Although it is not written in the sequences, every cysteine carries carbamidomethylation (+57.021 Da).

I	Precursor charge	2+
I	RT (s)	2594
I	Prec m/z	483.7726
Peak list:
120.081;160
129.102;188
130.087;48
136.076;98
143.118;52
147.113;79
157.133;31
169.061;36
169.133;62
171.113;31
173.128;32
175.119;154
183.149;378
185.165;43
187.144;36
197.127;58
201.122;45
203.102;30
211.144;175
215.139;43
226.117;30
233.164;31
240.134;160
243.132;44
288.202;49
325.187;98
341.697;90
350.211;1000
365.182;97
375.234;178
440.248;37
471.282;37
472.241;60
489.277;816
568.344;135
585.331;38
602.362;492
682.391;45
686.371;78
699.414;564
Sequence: [Gln->pyro-Glu]-QGVPLNSLR - 0.99
Calculated monoisotopic mass: 965.5294 Da; Error: +1.3 ppm; Explained intensity: 78%; Bonds covered: 7 of 8; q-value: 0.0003; Observed mass: 965.531 Da; Residues whose order the peaks leave open: Q1-G2
Ions assigned:
| m/z | ion |
|---|---|
| 175.119 | y1 +R |
| 288.202 | y2 +L |
| 375.234 | y3 +S |
| 489.277 | y4 +N |
| 602.362 | y5 +L |
| 699.414 | y6 +P |
| 350.211 | y6++ |
| 169.061 | b2 +[Gln->pyro-Glu]-QG |
| 365.182 | b4 +VP |
| 585.331 | y5-NH3 |
| 682.391 | y6-NH3 |
| 341.697 | y6-NH3++ |
| 240.134 | a3 |
| 169.133 | VP-CO internal |
| 173.128 | SL-CO internal |
| 183.149 | PL-CO internal |
| 197.127 | VP internal |
| 201.122 | SL internal |
| 211.144 | PL internal |
| 325.187 | PLN internal |

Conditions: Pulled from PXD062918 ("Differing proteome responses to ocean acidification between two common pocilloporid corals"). The sample was taken from Stylophora pistillata. Conditions of this sample: material: whole body tissue; treatment: seawater pCO2 ~940 ppm; time: 62 days; medium: seawater at 28 C; method: Q Exactive HF, label-free. Cleavage enzyme: trypsin. Fragmentation was done with HCD.